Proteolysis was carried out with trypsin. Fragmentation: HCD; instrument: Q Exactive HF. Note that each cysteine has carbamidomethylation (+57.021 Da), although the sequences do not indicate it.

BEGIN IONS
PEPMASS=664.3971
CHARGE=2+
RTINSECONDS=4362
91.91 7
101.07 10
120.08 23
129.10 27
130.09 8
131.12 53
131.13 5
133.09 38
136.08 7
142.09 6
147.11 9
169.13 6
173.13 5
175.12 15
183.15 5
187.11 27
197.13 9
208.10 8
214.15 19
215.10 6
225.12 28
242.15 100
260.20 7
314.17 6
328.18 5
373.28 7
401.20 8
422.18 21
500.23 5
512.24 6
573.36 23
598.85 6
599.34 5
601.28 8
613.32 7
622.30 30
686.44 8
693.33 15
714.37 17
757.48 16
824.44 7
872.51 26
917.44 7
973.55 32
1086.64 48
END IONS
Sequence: IQLTDAIAELLK (99%)
Mods: none
Chemical formula: C60H106N14O19
Bond coverage: 9 of 11
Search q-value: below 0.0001
Fragment ions:
147.11: y1
260.20: y2
373.28: y3
573.36: y5
686.44: y6
757.48: y7
872.51: y8
973.55: y9
1086.64: y10
242.15: b2
129.10: y1-H2O
130.09: y1-NH3
598.85: y11-H2O++
599.34: y11-NH3++
225.12: b2-NH3
214.15: a2
314.17: int. IAE
401.20: int. LTDA
101.07: imm(Q)